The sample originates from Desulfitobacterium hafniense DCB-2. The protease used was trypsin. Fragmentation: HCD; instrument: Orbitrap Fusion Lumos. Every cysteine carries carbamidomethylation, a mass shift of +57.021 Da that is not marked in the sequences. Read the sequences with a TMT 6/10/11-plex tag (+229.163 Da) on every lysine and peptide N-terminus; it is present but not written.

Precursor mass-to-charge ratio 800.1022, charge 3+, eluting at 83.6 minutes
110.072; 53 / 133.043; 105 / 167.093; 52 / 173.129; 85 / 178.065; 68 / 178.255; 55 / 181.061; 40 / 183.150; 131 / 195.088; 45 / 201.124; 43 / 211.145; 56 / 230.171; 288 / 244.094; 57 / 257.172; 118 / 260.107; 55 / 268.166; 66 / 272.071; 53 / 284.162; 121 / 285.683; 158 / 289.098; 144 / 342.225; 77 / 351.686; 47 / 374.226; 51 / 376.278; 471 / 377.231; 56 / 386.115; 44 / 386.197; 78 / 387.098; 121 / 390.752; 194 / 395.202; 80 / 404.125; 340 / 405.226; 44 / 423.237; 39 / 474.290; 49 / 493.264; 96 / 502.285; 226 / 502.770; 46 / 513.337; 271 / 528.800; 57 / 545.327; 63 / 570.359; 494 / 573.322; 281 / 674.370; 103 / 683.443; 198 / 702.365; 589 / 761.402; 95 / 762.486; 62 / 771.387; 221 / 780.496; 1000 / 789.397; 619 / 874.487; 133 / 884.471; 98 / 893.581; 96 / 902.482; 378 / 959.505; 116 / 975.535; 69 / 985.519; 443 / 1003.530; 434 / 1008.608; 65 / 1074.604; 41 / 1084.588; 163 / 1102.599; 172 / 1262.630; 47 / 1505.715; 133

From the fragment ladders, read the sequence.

At charge 3+, a precursor m/z of 800.1022 gives a neutral mass of 2397.285 Da.

Beginning at water plus a proton (19.018), read the y ions from the C-terminus:
y1 376.278: +357.260 = K(+229.16)
y2 513.337: +137.059 = H
y3 570.359: +57.022 = G
y4 683.443: +113.084 = L/I
y5 780.496: +97.053 = P
y6 893.581: +113.085 = L/I
y7 1008.608: +115.027 = D
Step from the last y ion to MH+: 1389.68 = a gap (residues unknown)

Reading the b ions from the N-terminus, with a proton (1.007) as the start:
b2 374.226: +373.219 = maybe G + S, after taking off the terminal +229.16; order not shown
b3 502.285: +128.059 = Q
b4 573.322: +71.037 = A
b5 702.365: +129.043 = E
b6 789.397: +87.032 = S
b7 902.482: +113.085 = L/I
b8 1003.530: +101.048 = T
b9 1102.599: +99.069 = V
b10 1262.630: +160.031 = C(+57.02)
b12 1505.715: +243.085 = maybe D + Q, or E + N, or G + W; order not shown

Given the precursor mass, the b ion at 1262.630 and the y ion at 1008.608 break bonds that are 128.06 apart: Q

From these steps alone: [gap 373.219]QAESLTVCQDLPLGHK. Read L as L or I.

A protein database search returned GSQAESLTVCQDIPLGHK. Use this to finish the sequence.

Gap 373.219 -> (tmt)-GS (373.216)
Total: 2397.273 Da calculated, 2397.285 Da from the precursor.

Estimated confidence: near certain
Labelled peaks: {"780.496": "y5", "789.397": "b6", "702.365": "b5", "570.359": "y3", "376.278": "y1", "985.519": "b8-H2O", "1003.530": "b8", "902.482": "b7", "404.125": "int(CQD)", "230.171": "tag ion", "573.322": "b4", "513.337": "y2", "502.285": "b3", "771.387": "b6-H2O", "683.443": "y4", "390.752": "y5++", "1102.599": "b9", "1084.588": "b9-H2O", "285.683": "y3++", "289.098": "int(CQ)", "874.487": "a7", "1505.715": "b12", "183.150": "int(IP-CO)", "257.172": "y2++", "133.043": "imm. C(cam)", "674.370": "a5", "884.471": "b7-H2O", "893.581": "y6", "761.402": "a6", "173.129": "int(SL-CO)", "342.225": "y4++", "975.535": "a8", "268.166": "int(PLG)", "1008.608": "y7", "545.327": "a4", "244.094": "int(QD)", "211.145": "int(IP)", "260.107": "int(VC)", "110.072": "imm. H", "167.093": "int(GH-CO)", "374.226": "b2", "474.290": "a3", "1262.630": "b10", "195.088": "int(GH)", "405.226": "int(PLGH)", "201.124": "int(SL)", "1074.604": "a9"}